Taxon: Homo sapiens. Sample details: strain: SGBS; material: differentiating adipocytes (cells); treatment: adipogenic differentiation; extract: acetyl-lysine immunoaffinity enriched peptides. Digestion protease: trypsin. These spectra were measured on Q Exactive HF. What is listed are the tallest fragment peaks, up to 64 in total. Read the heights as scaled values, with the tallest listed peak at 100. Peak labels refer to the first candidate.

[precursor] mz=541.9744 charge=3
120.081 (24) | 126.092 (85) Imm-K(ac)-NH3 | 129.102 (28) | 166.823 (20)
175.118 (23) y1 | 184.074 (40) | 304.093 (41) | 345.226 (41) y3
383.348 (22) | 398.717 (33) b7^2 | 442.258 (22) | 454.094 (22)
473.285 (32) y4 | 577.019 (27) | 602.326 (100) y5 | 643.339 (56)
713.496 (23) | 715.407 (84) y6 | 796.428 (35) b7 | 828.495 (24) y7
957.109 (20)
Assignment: TPEAVQK(ac)LLEQGLR (fairly confident, 90%)
Theoretical neutral mass: 1622.8992 Da | Backbone bonds with an ion: 6 of 13 | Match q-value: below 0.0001 | Protein: Fatty acid synthase (FASN, P49327) | Protein positions: 430-443 | Species: Homo sapiens | Residues whose order the peaks leave open: T1-K7, G12-L13